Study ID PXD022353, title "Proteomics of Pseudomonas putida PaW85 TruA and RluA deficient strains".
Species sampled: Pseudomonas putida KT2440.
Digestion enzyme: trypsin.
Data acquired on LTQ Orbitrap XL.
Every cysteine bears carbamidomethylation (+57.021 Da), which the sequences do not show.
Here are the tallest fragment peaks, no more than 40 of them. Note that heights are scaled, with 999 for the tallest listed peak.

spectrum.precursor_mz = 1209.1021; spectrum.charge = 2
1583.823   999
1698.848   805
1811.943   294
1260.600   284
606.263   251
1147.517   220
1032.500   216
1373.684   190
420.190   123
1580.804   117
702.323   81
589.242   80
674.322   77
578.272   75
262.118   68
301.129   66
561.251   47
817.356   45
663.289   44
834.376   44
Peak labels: 262.118 = internal-FN, 301.129 = internal-NW, 420.190 = b4, 578.272 = a5, 589.242 = b5-NH3, 606.263 = b5, 663.289 = y5, 702.323 = b6-NH3, 817.356 = b7-NH3, 834.376 = b7, 1032.500 = y8, 1147.517 = y9, 1260.600 = y10, 1373.684 = y11, 1583.823 = y13, 1698.848 = y14, 1811.943 = y15
Possible peptides:
1) ASFNWIDPLLLDQQLTEEER (90%)
PTMs: none
Molecular formula: C108H165N27O36
Mass error: -0.6 ppm
Explained intensity: 94%
Bond coverage: 9 of 19
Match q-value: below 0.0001
Protein's organism: Pseudomonas putida
Residues the ladder does not order: A1-N4, P8-L9, Q13-L15, T16-R20